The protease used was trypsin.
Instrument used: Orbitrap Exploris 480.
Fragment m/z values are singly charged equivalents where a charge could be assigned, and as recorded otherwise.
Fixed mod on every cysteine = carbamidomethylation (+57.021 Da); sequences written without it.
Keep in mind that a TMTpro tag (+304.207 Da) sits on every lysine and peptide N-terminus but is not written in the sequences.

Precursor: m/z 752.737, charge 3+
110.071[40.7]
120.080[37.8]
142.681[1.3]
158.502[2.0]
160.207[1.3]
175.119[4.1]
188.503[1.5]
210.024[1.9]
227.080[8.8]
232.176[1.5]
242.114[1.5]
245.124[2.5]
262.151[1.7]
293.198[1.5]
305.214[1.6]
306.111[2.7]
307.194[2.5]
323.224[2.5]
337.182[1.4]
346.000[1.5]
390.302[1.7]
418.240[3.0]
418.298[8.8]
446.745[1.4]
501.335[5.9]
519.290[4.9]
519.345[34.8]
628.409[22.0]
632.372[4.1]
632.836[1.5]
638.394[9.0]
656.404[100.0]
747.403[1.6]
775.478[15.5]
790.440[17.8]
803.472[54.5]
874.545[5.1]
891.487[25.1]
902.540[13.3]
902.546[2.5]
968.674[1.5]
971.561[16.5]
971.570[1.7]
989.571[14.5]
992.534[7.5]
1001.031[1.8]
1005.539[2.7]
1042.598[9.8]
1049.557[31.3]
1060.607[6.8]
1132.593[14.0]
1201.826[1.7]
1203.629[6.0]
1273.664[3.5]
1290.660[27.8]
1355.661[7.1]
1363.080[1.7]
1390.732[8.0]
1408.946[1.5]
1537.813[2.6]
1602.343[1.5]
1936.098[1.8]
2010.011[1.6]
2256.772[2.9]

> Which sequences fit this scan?
ITHFVSAM(ox)GTTGTITGVSR
Confidence: 0.99
Other possibilities: none

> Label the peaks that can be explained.
175.12 is y1+; 262.15 is y2+; 418.24 is y4+; 519.29 is y5+; 632.37 is y6+; 790.44 is y8+; 891.49 is y9+; 992.53 is y10+; 1049.56 is y11+; 418.30 is b1+; 519.35 is b2+; 656.40 is b3+; 803.47 is b4+; 902.54 is b5+; 989.57 is b6+; 1060.61 is b7+; 632.84 is b9++; 245.12 is y2-NH3+; 1132.59 is y12-CH4SO+; 1203.63 is y13-CH4SO+; 1290.66 is y14-CH4SO+; 501.34 is b2-H2O+; 638.39 is b3-H2O+; 971.56 is b6-H2O+; 1042.60 is b7-H2O+; 390.30 is a1+; 628.41 is a3+; 775.48 is a4+; 874.55 is a5+; 306.11 is int. SAM(ox); 110.07 is Imm-H; 120.08 is Imm-F; 305.21 is tag ion

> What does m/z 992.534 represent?
m/z 992.534 = y10+; the last 10 residues (TTGTITGVSR), charge 1+.

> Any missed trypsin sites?
None were missed.

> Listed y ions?
y1, y2, y4, y5, y6, y8, y9, y10 and y11.

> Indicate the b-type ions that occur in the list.
b1, b2, b3, b4, b5, b6, b7 and b9.